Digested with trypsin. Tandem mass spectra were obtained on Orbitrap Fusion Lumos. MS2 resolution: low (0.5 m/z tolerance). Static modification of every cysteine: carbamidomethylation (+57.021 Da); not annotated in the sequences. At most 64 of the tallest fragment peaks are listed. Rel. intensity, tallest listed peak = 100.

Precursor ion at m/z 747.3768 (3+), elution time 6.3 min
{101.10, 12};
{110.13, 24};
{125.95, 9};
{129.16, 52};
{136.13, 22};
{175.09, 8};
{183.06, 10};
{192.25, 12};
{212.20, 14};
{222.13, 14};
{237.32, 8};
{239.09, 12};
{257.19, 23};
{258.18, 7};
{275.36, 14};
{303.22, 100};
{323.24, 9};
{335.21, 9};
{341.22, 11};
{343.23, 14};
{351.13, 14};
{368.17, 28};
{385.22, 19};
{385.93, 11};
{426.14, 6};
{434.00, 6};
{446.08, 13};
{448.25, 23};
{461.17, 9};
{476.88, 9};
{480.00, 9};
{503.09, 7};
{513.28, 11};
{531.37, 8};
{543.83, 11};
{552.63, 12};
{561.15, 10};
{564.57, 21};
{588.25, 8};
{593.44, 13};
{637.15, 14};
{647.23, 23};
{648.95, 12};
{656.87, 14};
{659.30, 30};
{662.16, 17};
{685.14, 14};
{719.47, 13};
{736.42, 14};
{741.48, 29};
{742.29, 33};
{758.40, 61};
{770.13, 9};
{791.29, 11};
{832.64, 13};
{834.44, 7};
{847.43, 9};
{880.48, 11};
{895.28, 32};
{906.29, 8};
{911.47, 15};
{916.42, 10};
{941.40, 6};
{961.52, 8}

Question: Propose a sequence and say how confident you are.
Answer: KQQQQEGNYLQHVQLDQR - 99%

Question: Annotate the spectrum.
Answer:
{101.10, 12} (a1);
{110.13, 24} (Imm-H);
{125.95, 9} (?);
{129.16, 52} (b2++);
{136.13, 22} (Imm-Y);
{175.09, 8} (y1);
{183.06, 10} (?);
{192.25, 12} (?);
{212.20, 14} (?);
{222.13, 14} (?);
{237.32, 8} (?);
{239.09, 12} (?);
{257.19, 23} (b2);
{258.18, 7} (?);
{275.36, 14} (?);
{303.22, 100} (y2);
{323.24, 9} (?);
{335.21, 9} (?);
{341.22, 11} (?);
{343.23, 14} (?);
{351.13, 14} (?);
{368.17, 28} (b3-NH3);
{385.22, 19} (b3);
{385.93, 11} (b6++);
{426.14, 6} (?);
{434.00, 6} (y10+++);
{446.08, 13} (?);
{448.25, 23} (y7++);
{461.17, 9} (?);
{476.88, 9} (?);
{480.00, 9} (?);
{503.09, 7} (?);
{513.28, 11} (b4);
{531.37, 8} (y4);
{543.83, 11} (b9-H2O++);
{552.63, 12} (?);
{561.15, 10} (?);
{564.57, 21} (?);
{588.25, 8} (?);
{593.44, 13} (?);
{637.15, 14} (?);
{647.23, 23} (?);
{648.95, 12} (?);
{656.87, 14} (?);
{659.30, 30} (y5);
{662.16, 17} (?);
{685.14, 14} (?);
{719.47, 13} (?);
{736.42, 14} (?);
{741.48, 29} (?);
{742.29, 33} (b12++);
{758.40, 61} (y6);
{770.13, 9} (?);
{791.29, 11} (b13++ or y13-H2O++);
{832.64, 13} (?);
{834.44, 7} (?);
{847.43, 9} (?);
{880.48, 11} (?);
{895.28, 32} (y7);
{906.29, 8} (?);
{911.47, 15} (?);
{916.42, 10} (?);
{941.40, 6} (b8);
{961.52, 8} (?)

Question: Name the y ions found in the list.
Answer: y1, y2, y4, y5, y6, y7 and y10.

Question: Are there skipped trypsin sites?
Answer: 1 left uncut: after K1.

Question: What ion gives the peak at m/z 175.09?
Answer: Peak m/z 175.09 -> y1: the last residue (R), charge 1+.